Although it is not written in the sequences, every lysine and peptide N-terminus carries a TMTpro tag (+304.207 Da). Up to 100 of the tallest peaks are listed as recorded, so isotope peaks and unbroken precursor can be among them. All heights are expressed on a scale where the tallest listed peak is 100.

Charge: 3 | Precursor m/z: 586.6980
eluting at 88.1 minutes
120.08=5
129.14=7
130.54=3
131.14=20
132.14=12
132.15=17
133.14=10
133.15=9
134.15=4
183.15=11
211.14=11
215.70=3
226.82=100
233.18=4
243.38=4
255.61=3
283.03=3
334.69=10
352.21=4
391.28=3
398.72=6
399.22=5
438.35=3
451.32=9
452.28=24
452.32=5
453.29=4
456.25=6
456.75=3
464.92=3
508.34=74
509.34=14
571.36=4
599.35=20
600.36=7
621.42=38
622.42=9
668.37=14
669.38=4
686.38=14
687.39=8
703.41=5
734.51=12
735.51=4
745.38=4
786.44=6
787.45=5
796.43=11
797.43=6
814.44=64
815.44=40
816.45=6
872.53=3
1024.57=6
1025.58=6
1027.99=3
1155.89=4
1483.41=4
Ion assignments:
451.32  y1 +K
508.34  y2 +G
621.42  y3 +L
734.51  y4 +L
452.28  b1 +F
599.35  b2 +F
686.38  b3 +S
814.44  b4 +Q
1024.57  b6 +PL
668.37  b3-18
796.43  b4-18
571.36  a2
786.44  a4
183.15  internal PL-28
211.14  internal PL
120.08  imm(F)
129.14  tag reporter
131.14  tag reporter
132.14  tag reporter
132.15  tag reporter
133.14  tag reporter
133.15  tag reporter
134.15  tag reporter
452.32  y1+i
453.29  b1+i
509.34  y2+i
600.36  b2+i
622.42  y3+i
669.38  b3-18+i
687.39  b3+i
735.51  y4+i
787.45  a4+i
815.44  b4+i
816.45  b4+2i
Sequence: FFSQPLLLGK [near certain]
PTMs: only the fixed ones | Error: -0.9 ppm | Bond coverage: 8 of 9 | Neutral mass: 1757.072 Da | Order not fixed by the main ion series: P5-L6

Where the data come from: Proteolytic enzyme: trypsin. MS instrument: Orbitrap Fusion Lumos.